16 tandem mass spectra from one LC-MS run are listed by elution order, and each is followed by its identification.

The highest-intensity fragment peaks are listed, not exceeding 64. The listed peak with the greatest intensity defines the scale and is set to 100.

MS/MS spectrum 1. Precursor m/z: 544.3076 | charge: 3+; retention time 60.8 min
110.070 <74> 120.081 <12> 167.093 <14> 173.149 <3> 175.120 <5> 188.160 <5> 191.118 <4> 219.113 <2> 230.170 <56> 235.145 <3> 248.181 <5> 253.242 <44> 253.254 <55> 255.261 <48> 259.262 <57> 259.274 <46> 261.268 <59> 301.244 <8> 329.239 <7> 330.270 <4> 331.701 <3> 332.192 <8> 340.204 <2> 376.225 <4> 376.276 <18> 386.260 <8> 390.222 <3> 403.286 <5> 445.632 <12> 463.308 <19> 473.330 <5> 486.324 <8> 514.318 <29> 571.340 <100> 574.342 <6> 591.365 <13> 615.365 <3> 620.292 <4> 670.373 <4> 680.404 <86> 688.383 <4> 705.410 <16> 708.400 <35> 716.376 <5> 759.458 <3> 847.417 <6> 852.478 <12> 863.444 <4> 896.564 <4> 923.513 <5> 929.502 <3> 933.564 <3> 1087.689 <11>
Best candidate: [+229.1629]-VGQGHAFNQSK[+229.1629]
Reliability: 99%
Share of listed intensity explained: 54%; Backbone bonds with an ion: 10 of 10; Measured neutral mass: 1629.901 Da; Order taken from the database: none
Annotated peaks:
y1: 376.276
y2: 463.308
y3: 591.365
y4: 705.410
y5: 852.478
y6: 923.513
b1: 329.239
b2: 386.260
b3: 514.318
b4: 571.340
b5: 708.400
b6++: 390.222
y3-NH3: 574.342
y4-NH3: 688.383
a1: 301.244
a3: 486.324
a5: 680.404
immonium H: 110.070
immonium F: 120.081
whole tag: 230.170

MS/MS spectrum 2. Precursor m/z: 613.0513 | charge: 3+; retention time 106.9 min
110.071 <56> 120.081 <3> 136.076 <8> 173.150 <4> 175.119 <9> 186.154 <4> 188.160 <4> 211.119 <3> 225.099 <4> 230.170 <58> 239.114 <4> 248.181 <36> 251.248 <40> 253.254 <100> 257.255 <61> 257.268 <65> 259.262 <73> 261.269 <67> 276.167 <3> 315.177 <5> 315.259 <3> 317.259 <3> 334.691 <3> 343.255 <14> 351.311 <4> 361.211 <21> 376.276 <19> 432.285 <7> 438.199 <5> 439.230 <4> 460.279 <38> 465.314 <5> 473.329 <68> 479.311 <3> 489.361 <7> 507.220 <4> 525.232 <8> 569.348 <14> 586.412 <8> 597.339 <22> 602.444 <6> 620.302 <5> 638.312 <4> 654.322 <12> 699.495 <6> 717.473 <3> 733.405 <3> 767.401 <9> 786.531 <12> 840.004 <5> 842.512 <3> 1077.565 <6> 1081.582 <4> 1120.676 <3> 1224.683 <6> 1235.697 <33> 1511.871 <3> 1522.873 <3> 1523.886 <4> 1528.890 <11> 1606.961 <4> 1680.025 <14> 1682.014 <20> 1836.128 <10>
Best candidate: [+229.1629]-LK[+229.1629]EQYDIIK[+229.1629]
Reliability: 90%
Share of listed intensity explained: 15%; Backbone bonds with an ion: 6 of 8; Measured neutral mass: 1836.132 Da; Order taken from the database: K2-Q4
Annotated peaks:
y1: 376.276
y2: 489.361
y3: 602.444
y4: 717.473
b1: 343.255
b4++: 479.311
b5: 1120.676
b6: 1235.697
a1: 315.259
immonium Y: 136.076
whole tag: 230.170

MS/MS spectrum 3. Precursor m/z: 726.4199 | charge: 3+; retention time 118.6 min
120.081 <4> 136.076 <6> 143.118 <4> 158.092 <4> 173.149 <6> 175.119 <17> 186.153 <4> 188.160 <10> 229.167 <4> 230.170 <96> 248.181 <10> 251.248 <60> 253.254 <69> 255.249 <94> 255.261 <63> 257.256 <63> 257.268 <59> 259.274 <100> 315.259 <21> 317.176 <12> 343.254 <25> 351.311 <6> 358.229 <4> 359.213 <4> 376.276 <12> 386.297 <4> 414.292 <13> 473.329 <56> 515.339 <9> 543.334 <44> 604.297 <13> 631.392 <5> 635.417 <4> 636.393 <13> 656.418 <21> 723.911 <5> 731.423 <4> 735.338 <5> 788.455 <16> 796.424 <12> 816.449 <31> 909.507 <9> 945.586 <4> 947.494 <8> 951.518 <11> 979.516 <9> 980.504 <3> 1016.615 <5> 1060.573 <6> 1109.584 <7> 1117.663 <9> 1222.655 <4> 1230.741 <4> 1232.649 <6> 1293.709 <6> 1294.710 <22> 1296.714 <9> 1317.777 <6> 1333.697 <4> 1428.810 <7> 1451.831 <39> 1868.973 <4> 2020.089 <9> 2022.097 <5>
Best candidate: [+229.1629]-EK[+229.1629]QTATLSEVTWLGR
Reliability: 90%
Share of listed intensity explained: 16%; Backbone bonds with an ion: 9 of 14; Measured neutral mass: 2176.238 Da; Order taken from the database: K2-Q3, V10-G14
Annotated peaks:
y1: 175.119
y6: 731.423
y8: 947.494
y9: 1060.573
y11: 1232.649
y12: 1333.697
b1: 359.213
b4: 945.586
b5: 1016.615
b6: 1117.663
b7: 1230.741
b8: 1317.777
b9++: 723.911
y1-NH3: 158.092
b9-H2O: 1428.810
whole tag: 230.170

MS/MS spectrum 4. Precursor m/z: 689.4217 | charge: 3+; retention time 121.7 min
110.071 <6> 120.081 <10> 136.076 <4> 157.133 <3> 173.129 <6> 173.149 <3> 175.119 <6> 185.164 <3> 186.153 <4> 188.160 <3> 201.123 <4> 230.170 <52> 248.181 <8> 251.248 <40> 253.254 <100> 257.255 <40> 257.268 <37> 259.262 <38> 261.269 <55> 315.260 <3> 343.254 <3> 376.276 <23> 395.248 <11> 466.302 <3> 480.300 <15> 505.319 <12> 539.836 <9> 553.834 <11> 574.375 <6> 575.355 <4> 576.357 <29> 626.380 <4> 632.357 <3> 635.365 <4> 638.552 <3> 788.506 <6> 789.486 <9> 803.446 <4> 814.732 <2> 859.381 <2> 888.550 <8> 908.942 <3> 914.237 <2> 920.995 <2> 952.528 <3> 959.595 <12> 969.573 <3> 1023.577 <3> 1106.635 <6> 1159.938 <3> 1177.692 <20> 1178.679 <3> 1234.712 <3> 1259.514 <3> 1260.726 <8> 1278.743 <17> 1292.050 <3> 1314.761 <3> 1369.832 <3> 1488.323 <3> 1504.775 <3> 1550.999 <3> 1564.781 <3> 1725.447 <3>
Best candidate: [+229.1629]-SK[+229.1629]DVAFATVIAEK[+229.1629]
Reliability: 99%
Share of listed intensity explained: 34%; Backbone bonds with an ion: 9 of 12; Measured neutral mass: 2065.243 Da; Order taken from the database: S1-D3, V9-I10
Annotated peaks:
y1: 376.276
y2: 505.319
y3: 576.357
y5: 788.506
b3: 789.486
b3++: 395.248
b4: 888.550
b5: 959.595
b5++: 480.300
b6++: 553.834
b7: 1177.692
b8: 1278.743
b8-H2O: 1260.726
immonium F: 120.081
whole tag: 230.170

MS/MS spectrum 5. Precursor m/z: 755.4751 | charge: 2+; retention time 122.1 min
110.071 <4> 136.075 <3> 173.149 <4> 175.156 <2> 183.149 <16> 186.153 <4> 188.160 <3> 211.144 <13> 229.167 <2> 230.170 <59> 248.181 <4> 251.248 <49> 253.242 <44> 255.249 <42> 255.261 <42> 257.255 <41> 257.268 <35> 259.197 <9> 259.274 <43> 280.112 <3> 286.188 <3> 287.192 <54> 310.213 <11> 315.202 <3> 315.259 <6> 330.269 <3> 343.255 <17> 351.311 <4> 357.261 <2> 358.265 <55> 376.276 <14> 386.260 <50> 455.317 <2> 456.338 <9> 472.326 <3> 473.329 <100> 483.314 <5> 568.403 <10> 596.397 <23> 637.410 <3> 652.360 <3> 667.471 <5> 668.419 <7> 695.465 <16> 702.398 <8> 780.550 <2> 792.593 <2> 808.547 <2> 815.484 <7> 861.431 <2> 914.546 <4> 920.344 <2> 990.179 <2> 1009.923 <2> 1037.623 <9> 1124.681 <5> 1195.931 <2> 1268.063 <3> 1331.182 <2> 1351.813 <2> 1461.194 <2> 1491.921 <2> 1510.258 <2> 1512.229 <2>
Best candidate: [+229.1629]-GVPIVLGGDPK[+229.1629]
Reliability: 99%
Share of listed intensity explained: 54%; Backbone bonds with an ion: 8 of 10; Measured neutral mass: 1508.936 Da; Order taken from the database: G7-D9
Annotated peaks:
y1: 376.276
y2: 473.329
y5: 702.398
y6: 815.484
y7: 914.546
y9: 1124.681
b1: 287.192
b2: 386.260
b3: 483.314
b4: 596.397
b5: 695.465
b6: 808.547
b9: 1037.623
a1: 259.197
a2: 358.265
a3: 455.317
a4: 568.403
a5: 667.471
a6: 780.550
int. PI-CO: 183.149
int. PI: 211.144
int. VPI: 310.213
whole tag: 230.170

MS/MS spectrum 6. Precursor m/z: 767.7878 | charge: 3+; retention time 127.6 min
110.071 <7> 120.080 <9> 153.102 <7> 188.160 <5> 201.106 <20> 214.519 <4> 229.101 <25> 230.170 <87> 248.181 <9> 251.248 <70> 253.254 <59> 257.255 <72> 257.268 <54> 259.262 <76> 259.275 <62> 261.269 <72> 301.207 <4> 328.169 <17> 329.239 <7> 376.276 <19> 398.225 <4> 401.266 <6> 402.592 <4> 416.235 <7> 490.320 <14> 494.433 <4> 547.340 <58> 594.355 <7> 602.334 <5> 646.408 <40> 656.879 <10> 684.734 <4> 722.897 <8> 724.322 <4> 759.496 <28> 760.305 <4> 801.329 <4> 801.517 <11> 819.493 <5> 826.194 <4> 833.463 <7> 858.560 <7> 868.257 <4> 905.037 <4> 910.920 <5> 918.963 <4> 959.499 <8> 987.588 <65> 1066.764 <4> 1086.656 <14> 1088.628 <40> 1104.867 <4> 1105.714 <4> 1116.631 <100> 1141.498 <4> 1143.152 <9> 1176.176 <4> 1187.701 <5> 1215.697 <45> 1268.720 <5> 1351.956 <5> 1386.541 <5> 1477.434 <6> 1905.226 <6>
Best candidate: [+229.1629]-VK[+229.1629]DADEVPMVLVGNK[+229.1629]
Reliability: 99%
Share of listed intensity explained: 45%; Backbone bonds with an ion: 12 of 14; Measured neutral mass: 2300.342 Da; Order taken from the database: K2-D3, A4-D5
Annotated peaks:
y1: 376.276
y2: 490.320
y3: 547.340
y4: 646.408
y5: 759.496
y6: 858.560
y8: 1086.656
b1: 329.239
b3: 801.517
b3++: 401.266
b5: 987.588
b6: 1116.631
b7: 1215.697
b8++: 656.879
a6: 1088.628
a7: 1187.701
int. VPM: 328.169
whole tag: 230.170

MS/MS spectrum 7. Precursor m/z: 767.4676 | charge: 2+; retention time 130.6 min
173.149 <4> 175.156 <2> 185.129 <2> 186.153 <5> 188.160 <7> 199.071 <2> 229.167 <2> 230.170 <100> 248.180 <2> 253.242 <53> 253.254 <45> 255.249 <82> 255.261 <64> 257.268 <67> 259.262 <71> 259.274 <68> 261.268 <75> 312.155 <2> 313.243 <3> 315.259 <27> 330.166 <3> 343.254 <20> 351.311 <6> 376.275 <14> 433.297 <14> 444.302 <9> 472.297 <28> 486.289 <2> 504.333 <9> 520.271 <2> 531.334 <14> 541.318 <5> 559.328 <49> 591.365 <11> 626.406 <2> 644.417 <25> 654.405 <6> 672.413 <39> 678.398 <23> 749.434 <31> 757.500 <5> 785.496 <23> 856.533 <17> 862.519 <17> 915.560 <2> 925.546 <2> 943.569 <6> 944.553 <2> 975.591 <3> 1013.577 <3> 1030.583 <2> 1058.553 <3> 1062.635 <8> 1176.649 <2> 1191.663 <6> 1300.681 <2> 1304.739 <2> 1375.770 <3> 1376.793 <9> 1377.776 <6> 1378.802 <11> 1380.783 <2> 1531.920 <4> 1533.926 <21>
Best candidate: [+229.1629]-LESIIASSAGK[+229.1629]
Reliability: 99%
Share of listed intensity explained: 46%; Backbone bonds with an ion: 10 of 10; Measured neutral mass: 1532.921 Da; Order taken from the database: none
Annotated peaks:
y1: 376.275
y2: 433.297
y3: 504.333
y4: 591.365
y5: 678.398
y6: 749.434
y7: 862.519
y9: 1062.635
b1: 343.254
b2: 472.297
b3: 559.328
b4: 672.413
b5: 785.496
b6: 856.533
b7: 943.569
b3-H2O: 541.318
b4-H2O: 654.405
b7-H2O: 925.546
a1: 315.259
a2: 444.302
a3: 531.334
a4: 644.417
a5: 757.500
precursor: 1533.926
int. ESI-H2O: 312.155
int. ESI: 330.166
whole tag: 230.170

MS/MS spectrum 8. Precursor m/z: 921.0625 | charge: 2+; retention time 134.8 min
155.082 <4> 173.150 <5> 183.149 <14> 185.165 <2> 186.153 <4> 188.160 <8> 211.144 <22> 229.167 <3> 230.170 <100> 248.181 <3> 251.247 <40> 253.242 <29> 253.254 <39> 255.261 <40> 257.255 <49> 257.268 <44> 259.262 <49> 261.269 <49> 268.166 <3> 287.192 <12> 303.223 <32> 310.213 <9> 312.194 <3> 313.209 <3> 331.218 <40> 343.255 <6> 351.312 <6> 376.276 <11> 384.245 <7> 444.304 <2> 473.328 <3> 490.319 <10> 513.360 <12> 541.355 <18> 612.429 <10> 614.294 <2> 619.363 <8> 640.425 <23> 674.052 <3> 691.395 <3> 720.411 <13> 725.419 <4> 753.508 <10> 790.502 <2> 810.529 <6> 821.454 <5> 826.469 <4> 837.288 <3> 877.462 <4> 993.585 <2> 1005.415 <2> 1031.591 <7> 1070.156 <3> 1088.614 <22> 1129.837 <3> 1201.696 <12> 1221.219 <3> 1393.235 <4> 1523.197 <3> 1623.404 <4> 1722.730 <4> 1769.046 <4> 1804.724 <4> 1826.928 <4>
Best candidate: [+229.1629]-TPIVLGPLTTENK[+229.1629]
Reliability: 99%
Share of listed intensity explained: 41%; Backbone bonds with an ion: 10 of 12; Measured neutral mass: 1840.110 Da; Order taken from the database: P2-I3, P7-L8
Annotated peaks:
y1: 376.276
y2: 490.319
y3: 619.363
y4: 720.411
y5: 821.454
y7: 1031.591
y8: 1088.614
y9: 1201.696
b1: 331.218
b3: 541.355
b4: 640.425
b5: 753.508
b6: 810.529
a1: 303.223
a3: 513.360
a4: 612.429
int. LGP: 268.166
int. PIV: 310.213
int. PLT: 312.194
whole tag: 230.170

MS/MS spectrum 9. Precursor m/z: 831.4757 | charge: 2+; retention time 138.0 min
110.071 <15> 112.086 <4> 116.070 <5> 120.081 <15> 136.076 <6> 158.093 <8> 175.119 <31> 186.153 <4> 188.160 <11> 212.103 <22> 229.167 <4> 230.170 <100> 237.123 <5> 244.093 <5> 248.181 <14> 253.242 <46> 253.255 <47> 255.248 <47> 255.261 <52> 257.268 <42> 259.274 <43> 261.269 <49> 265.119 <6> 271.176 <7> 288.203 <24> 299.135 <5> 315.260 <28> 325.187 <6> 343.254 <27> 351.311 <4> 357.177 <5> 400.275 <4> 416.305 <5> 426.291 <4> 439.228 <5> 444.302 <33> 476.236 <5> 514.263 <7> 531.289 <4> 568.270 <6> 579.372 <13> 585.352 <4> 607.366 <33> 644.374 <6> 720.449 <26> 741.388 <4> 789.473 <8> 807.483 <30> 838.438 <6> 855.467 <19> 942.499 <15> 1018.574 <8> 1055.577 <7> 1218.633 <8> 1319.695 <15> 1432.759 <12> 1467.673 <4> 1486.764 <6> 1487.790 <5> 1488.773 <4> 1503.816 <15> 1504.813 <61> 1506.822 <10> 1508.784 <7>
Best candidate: [+229.1629]-LTYISPNLNELR
Reliability: 99%
Share of listed intensity explained: 46%; Backbone bonds with an ion: 9 of 11; Measured neutral mass: 1660.937 Da; Order taken from the database: P6-N7, N9-E10
Annotated peaks:
y1: 175.119
y2: 288.203
y4: 531.289
y5: 644.374
y7: 855.467
y8: 942.499
y9: 1055.577
y11: 1319.695
b1: 343.254
b2: 444.302
b3: 607.366
b4: 720.449
b5: 807.483
b7: 1018.574
y1-NH3: 158.093
y2-NH3: 271.176
y4-NH3: 514.263
y6-NH3: 741.388
y7-NH3: 838.438
b2-H2O: 426.291
b5-H2O: 789.473
a1: 315.260
a2: 416.305
a3: 579.372
int. SPN: 299.135
int. PNL: 325.187
int. LNE: 357.177
int. PNLN: 439.228
int. PNLNE: 568.270
immonium R-NH3: 112.086
immonium Y: 136.076
whole tag: 230.170

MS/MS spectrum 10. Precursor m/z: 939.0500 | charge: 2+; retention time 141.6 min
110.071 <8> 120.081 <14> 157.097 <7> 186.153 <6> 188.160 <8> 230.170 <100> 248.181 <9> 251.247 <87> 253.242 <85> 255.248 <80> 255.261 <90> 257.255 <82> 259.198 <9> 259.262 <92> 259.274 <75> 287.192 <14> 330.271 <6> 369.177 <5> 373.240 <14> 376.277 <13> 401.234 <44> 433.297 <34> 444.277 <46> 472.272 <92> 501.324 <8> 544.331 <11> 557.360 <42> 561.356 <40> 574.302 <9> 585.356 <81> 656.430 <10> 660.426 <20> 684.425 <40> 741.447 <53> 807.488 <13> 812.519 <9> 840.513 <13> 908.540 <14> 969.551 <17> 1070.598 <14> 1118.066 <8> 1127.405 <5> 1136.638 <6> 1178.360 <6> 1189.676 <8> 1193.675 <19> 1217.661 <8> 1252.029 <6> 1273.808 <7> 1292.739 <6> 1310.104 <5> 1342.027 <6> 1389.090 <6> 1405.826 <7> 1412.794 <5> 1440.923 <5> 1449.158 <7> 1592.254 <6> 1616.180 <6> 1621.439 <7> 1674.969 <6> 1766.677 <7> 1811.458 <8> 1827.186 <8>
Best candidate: [+229.1629]-GNAIVGVETFVQGK[+229.1629]
Reliability: 99%
Share of listed intensity explained: 50%; Backbone bonds with an ion: 13 of 13; Measured neutral mass: 1876.085 Da; Order taken from the database: none
Annotated peaks:
y1: 376.277
y2: 433.297
y3: 561.356
y4: 660.426
y5: 807.488
y6: 908.540
y9: 1193.675
y10: 1292.739
y11: 1405.826
b1: 287.192
b2: 401.234
b3: 472.272
b4: 585.356
b5: 684.425
b6: 741.447
b7: 840.513
b8: 969.551
b9: 1070.598
y3-NH3: 544.331
a1: 259.198
a2: 373.240
a3: 444.277
a4: 557.360
a5: 656.430
a7: 812.519
int. VG: 157.097
immonium F: 120.081
whole tag: 230.170

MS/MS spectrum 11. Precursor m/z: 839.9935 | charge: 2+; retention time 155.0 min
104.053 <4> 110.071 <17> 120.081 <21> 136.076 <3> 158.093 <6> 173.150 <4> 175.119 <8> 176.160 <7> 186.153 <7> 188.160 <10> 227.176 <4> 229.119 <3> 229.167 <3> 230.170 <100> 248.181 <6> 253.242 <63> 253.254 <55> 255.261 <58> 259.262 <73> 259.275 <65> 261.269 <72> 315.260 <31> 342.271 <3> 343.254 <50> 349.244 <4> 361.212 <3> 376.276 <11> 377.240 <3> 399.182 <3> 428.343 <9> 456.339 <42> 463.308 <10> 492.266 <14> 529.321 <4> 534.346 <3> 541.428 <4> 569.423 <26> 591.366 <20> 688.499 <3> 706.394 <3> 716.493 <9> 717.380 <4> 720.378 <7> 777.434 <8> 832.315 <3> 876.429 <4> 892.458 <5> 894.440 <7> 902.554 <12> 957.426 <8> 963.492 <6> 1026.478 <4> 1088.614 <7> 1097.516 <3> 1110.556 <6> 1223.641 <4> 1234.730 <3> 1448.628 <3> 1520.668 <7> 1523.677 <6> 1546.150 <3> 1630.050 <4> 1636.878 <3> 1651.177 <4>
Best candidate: [+229.1629]-LLLFADADGASK[+229.1629]
Reliability: 99%
Share of listed intensity explained: 41%; Backbone bonds with an ion: 11 of 11; Measured neutral mass: 1677.972 Da; Order taken from the database: none
Annotated peaks:
y1: 376.276
y2: 463.308
y3: 534.346
y4: 591.366
y5: 706.394
y6: 777.434
y7: 892.458
y8: 963.492
y9: 1110.556
y10: 1223.641
b1: 343.254
b2: 456.339
b3: 569.423
b4: 716.493
b6: 902.554
b8: 1088.614
a1: 315.260
a2: 428.343
a3: 541.428
a4: 688.499
immonium F: 120.081
whole tag: 230.170

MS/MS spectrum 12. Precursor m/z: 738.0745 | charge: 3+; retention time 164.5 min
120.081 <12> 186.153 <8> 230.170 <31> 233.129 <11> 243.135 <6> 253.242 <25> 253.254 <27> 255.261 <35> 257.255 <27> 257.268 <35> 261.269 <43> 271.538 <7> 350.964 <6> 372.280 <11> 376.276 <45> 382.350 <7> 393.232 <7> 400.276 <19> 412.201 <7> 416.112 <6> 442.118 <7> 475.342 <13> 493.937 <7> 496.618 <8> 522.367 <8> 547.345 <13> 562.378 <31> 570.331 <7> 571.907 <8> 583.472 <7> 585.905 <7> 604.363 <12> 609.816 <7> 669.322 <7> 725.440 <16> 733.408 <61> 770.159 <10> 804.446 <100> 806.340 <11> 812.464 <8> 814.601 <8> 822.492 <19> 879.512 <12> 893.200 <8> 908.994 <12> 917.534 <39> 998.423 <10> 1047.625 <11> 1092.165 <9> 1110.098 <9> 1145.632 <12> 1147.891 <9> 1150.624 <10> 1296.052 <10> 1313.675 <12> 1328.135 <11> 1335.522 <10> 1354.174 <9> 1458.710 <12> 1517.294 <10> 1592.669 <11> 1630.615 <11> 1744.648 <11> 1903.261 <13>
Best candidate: [+229.1629]-AVFGEAIVEMGGPYSVK[+229.1629]
Reliability: 99%
Share of listed intensity explained: 44%; Backbone bonds with an ion: 13 of 16; Measured neutral mass: 2211.202 Da; Order taken from the database: A1-V2, V8-E9, M10-G11
Annotated peaks:
y1: 376.276
y2: 475.342
y3: 562.378
y4: 725.440
y5: 822.492
y6: 879.512
b2: 400.276
b3: 547.345
b4: 604.363
b5: 733.408
b6: 804.446
b7: 917.534
b9: 1145.632
a2: 372.280
immonium F: 120.081
whole tag: 230.170

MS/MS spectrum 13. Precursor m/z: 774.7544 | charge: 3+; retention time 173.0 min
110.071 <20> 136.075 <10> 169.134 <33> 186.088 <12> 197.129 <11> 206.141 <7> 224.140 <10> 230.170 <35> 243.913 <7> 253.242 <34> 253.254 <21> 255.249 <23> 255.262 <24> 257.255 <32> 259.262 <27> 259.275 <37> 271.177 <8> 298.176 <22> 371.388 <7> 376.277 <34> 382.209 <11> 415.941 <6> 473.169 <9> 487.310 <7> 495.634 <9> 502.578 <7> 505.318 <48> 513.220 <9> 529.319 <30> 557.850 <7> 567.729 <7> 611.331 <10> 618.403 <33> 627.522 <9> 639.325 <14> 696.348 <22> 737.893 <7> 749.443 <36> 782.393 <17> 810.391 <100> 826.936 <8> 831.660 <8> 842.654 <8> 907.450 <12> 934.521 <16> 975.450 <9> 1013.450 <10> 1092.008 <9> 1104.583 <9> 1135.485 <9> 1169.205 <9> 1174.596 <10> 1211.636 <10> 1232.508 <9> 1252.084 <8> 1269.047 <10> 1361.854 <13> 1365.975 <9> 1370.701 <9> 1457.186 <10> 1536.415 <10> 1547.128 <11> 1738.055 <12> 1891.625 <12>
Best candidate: [+42.0106]-AALFGHGNPLATPVGQMIEK[+229.1629]
Reliability: 99%
Share of listed intensity explained: 43%; Backbone bonds with an ion: 10 of 19; Measured neutral mass: 2321.241 Da; Order taken from the database: A1-L3, F4-H6, L10-V14, G15-Q16
Annotated peaks:
y1: 376.277
y2: 505.318
y3: 618.403
y4: 749.443
y6: 934.521
b3: 298.176
b6: 639.325
b7: 696.348
b8: 810.391
b9: 907.450
y2-H2O: 487.310
b12-H2O: 1174.596
a6: 611.331
a8: 782.393
int. GNPL: 382.209
immonium H: 110.071
whole tag: 230.170

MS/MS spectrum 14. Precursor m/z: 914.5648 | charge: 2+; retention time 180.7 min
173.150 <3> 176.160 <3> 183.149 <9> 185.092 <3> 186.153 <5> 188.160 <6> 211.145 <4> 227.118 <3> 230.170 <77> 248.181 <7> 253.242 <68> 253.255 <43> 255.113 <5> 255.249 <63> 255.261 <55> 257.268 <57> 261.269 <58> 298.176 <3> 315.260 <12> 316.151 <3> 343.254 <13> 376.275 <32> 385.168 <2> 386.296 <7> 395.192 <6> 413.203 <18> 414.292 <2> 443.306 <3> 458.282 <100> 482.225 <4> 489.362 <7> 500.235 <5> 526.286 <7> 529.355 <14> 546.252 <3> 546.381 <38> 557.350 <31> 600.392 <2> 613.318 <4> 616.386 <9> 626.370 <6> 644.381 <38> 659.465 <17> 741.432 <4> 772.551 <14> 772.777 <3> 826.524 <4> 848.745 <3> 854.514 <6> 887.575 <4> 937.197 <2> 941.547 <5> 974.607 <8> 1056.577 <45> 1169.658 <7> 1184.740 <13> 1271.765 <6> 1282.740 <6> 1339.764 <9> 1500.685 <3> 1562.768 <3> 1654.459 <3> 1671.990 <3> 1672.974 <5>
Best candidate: [+229.1629]-LDVSPISDIIGIK[+229.1629]
Reliability: 99%
Share of listed intensity explained: 57%; Backbone bonds with an ion: 12 of 12; Measured neutral mass: 1827.115 Da; Order taken from the database: none
Annotated peaks:
y1: 376.275
y2: 489.362
y3: 546.381
y4: 659.465
y5: 772.551
y6: 887.575
y7: 974.607
y9: 1184.740
y10: 1271.765
b1: 343.254
b2: 458.282
b3: 557.350
b4: 644.381
b5: 741.432
b6: 854.514
b7: 941.547
b8: 1056.577
b9: 1169.658
b10: 1282.740
b11: 1339.764
b4-H2O: 626.370
a1: 315.260
a3: 529.355
a4: 616.386
a6: 826.524
int. PI-CO: 183.149
int. SP: 185.092
int. PI: 211.145
int. SPI: 298.176
int. ISD: 316.151
int. PISD: 413.203
int. PISDI: 526.286
whole tag: 230.170

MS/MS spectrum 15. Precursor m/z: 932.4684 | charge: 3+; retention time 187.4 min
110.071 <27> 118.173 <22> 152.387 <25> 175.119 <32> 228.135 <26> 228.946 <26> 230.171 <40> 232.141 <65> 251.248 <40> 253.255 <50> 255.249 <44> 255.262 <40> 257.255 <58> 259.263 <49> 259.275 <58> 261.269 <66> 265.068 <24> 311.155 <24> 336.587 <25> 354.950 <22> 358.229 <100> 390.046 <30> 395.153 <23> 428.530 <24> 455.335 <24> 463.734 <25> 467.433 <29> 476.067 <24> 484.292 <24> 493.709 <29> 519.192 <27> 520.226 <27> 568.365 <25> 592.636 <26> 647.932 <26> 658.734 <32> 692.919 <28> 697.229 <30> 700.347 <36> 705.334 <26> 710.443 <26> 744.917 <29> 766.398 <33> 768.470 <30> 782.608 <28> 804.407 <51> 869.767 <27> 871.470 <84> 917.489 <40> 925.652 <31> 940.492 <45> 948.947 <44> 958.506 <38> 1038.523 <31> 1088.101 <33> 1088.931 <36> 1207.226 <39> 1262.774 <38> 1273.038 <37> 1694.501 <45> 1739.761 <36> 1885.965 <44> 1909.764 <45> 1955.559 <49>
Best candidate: [+229.1629]-QPLTSDSTPVNTYNMIVQVMDGR
Reliability: 90%
Share of listed intensity explained: 24%; Backbone bonds with an ion: 9 of 22; Measured neutral mass: 2794.383 Da; Order taken from the database: P2-L3, T4-D6, T8-M15, Q18-D21
Annotated peaks:
y1: 175.119
y2: 232.141
y6: 705.334
y7: 804.407
y8: 917.489
b1: 358.229
b3: 568.365
b6: 871.470
b7: 958.506
b7-H2O: 940.492
whole tag: 230.171

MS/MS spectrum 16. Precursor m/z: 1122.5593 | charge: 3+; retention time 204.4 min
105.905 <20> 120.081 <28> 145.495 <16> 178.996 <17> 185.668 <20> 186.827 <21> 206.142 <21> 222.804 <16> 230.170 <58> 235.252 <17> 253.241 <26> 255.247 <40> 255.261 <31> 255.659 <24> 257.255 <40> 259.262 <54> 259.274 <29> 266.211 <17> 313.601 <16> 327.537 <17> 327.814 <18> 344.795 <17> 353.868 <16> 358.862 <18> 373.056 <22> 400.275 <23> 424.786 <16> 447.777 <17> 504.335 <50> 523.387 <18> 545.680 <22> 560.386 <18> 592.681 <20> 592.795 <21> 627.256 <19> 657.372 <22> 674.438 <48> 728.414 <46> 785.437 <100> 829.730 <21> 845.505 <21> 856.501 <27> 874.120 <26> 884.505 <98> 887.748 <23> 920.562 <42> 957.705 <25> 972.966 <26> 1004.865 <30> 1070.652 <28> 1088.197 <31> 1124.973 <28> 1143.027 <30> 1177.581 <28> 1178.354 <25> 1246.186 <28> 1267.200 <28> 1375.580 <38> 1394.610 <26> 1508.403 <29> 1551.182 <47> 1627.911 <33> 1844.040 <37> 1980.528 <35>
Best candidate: [+229.1629]-AVAGEAGVPFFQC[+57.0215]SGSEFDEMFVGLGAK[+229.1629]
Reliability: 90%
Share of listed intensity explained: 29%; Backbone bonds with an ion: 8 of 27; Measured neutral mass: 3364.656 Da; Order taken from the database: A1-V2, A3-E5, P9-M21, F22-V23, G24-L25, G26-K28
Annotated peaks:
y3: 504.335
y5: 674.438
y7: 920.562
b2: 400.275
b5: 657.372
b6: 728.414
b7: 785.437
b8: 884.505
y16-H2O++: 972.966
immonium F: 120.081
whole tag: 230.170

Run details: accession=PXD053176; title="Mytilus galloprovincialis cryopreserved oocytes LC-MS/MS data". The material is from Mytilus galloprovincialis. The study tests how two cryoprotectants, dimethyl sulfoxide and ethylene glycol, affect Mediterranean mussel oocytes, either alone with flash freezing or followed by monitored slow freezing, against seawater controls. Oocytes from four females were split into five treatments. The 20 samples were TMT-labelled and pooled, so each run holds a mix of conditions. Sample details: material: oocytes; multiplexed conditions: seawater control, DMSO 1.5 M, ethylene glycol 1.5 M, each cryoprotectant with flash freezing or monitored slow freezing; fraction: 6. Protease: trypsin. The instrument in this experiment was LTQ Orbitrap Elite.